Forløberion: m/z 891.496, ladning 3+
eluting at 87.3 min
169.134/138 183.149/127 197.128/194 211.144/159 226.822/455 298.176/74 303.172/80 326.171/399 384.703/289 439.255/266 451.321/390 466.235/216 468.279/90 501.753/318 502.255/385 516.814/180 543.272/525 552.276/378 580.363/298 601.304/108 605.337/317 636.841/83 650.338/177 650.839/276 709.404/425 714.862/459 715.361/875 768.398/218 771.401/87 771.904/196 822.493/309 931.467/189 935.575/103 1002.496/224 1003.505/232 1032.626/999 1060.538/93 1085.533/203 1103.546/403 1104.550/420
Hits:
1. (tmtpro)-YHYYATPVELVPLLEEK(tmtpro): 99%
Modified residues: a TMTpro tag on the N-terminus and a TMTpro tag on K17; Molecular formula: C115[13C]14H196N22[15N]4O34; Theoretical neutral mass: 2671.4758 Da; Explained intensity: 84%; Backbone bonds with an ion: 15 of 16; Stretches of unproven order: P7-V8
Fragment ions: 1032.626 -> y6, 543.272 -> b6-H2O^2, 714.862 -> b9^2, 709.404 -> y3, 1104.550 -> b6 iso1, 1103.546 -> b6, 326.171 -> internal PVE, 451.321 -> y1, 502.255 -> b5^2 iso1, 552.276 -> b6^2, 501.753 -> b5^2, 605.337 -> b2, 822.493 -> y4, 580.363 -> y2, 384.703 -> b3^2, 650.839 -> b8^2 iso1, 439.255 -> internal PVEL, 1003.505 -> b5 iso1, 1002.496 -> b5, 768.398 -> b3, 466.235 -> b4^2, 1085.533 -> b6-H2O, 197.128 -> internal PV, 931.467 -> b4, 516.814 -> y6^2, 650.338 -> b8^2, 211.144 -> internal PL, 169.134 -> internal PV-CO, 183.149 -> internal PL-CO, 935.575 -> y5, 468.279 -> b1, 771.401 -> b10^2, 303.172 -> b2^2, 298.176 -> internal TPV

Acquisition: The peptides come from proteins digested with trypsin. MS/MS acquired on Orbitrap Fusion Lumos.